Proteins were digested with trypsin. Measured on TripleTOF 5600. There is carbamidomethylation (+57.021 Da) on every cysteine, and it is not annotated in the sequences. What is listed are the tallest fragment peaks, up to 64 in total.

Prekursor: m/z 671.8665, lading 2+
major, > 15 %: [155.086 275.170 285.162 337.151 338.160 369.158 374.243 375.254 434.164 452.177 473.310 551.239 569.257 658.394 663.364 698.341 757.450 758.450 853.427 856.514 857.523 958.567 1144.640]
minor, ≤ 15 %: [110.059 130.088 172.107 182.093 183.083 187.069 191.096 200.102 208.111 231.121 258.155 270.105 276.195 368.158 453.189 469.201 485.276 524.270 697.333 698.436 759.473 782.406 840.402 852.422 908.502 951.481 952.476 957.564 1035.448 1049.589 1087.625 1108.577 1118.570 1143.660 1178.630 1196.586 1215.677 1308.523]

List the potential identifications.
QAGETVVNAVVGAK
Estimated confidence: 99%

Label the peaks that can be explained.
  275.17 y3+
  374.24 y4+
  473.31 y5+
  658.39 y7+
  757.45 y8+
  856.51 y9+
  957.56 y10+
  200.10 b2+
  130.09 y1-NH3+
  182.09 b2-H2O+
  368.16 b4-H2O+
  469.20 b5-H2O+
  569.26 b6-NH3+
  852.42 b9-H2O+
  951.48 b10-H2O+
  952.48 b10-NH3+
  1108.58 b12-NH3+
  1178.63 b13-H2O+
  172.11 a2+
  663.36 parent-NH3++
  187.07 int(GE)

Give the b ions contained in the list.
b2.